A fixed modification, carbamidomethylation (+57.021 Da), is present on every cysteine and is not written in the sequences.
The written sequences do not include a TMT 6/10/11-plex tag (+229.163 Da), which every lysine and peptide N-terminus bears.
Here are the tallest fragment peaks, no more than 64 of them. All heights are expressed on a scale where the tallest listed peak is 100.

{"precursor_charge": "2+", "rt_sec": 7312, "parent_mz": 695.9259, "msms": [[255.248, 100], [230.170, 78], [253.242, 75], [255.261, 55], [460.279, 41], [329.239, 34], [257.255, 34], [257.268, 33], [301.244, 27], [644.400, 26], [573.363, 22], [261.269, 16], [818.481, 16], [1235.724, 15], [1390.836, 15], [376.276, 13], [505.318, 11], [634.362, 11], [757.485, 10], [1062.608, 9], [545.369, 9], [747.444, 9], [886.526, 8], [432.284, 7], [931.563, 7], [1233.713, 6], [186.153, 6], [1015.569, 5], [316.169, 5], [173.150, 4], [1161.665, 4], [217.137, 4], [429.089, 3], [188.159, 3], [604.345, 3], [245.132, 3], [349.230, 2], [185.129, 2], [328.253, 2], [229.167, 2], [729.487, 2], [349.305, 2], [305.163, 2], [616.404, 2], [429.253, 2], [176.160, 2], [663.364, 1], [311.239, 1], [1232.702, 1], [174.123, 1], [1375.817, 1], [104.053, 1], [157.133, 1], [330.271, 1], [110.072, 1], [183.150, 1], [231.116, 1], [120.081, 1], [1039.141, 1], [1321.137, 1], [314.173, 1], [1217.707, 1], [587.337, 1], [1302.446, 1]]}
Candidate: VMIALEEK [0.99]
PTMs: only the fixed ones | Chemical formula: C57[13C]8H113N11[15N]2O17S | Calculated mass: 1389.8307 Da | Intensity explained: 48% | Measured neutral mass: 1389.837 Da | Residues whose order the peaks leave open: none
Interpreted peaks:
- M immonium, 104.053
- intact tag, 230.170
- a1, 301.244
- internal-ALE, 314.173
- internal-MIA, 316.169
- b1, 329.239
- y1, 376.276
- internal-MIAL, 429.253
- a2, 432.284
- b2, 460.279
- y2, 505.318
- a3, 545.369
- b3, 573.363
- a4, 616.404
- y3, 634.362
- b4, 644.400
- a5, 729.487
- y4, 747.444
- b5, 757.485
- y5, 818.481
- b6, 886.526
- y6, 931.563
- b7, 1015.569
- y7, 1062.608
- prec, 1390.836

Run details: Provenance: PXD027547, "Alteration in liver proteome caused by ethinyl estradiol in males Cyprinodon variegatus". The sample was prepared from Cyprinodon variegatus. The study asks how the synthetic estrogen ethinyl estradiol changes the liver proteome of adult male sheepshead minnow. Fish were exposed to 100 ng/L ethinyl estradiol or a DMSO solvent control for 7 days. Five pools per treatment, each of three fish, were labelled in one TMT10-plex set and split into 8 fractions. Sample details: run type: fraction series; material: liver; sex: male; TMT mix: 5 ethinyl estradiol 100 ng/L pools and 5 solvent control (DMSO) pools; time: 7 days exposure. Digestion protease: trypsin. The instrument in this experiment was LTQ Orbitrap Elite.